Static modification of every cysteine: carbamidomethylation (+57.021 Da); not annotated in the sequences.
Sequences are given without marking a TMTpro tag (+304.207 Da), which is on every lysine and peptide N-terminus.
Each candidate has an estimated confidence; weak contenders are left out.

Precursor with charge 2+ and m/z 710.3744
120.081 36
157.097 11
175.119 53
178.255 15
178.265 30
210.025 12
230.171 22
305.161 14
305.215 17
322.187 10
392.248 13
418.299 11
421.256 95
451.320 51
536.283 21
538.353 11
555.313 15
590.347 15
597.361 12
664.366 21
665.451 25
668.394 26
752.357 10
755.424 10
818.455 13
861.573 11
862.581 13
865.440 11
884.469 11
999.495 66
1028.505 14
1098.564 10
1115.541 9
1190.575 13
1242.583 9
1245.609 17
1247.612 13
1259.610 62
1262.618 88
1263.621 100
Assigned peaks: 421.256: y3 | 999.495: b6 | 175.119: y1 | 120.081: F immonium | 668.394: b3 | 536.283: y4 | 305.215: cleaved tag | 555.313: b2 | 305.161: y2-NH3 | 1028.505: y8 | 392.248: b1 | 884.469: b5 | 865.440: y7 | 322.187: y2 | 752.357: y6 | 1098.564: b7 | 755.424: b4
Potential peptides:
* SYLSEDVFR	0.99
Error: -1.7 ppm; Intensity explained: 43%; Backbone bonds with an ion: 8 of 8; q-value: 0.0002; Neutral mass: 1418.734 Da

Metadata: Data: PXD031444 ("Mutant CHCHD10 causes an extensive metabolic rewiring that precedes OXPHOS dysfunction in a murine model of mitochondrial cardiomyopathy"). Source species: Mus musculus. Sample details: material: heart. Digestion: trypsin. Precursors were fragmented using HCD; instrument: Orbitrap Fusion Lumos.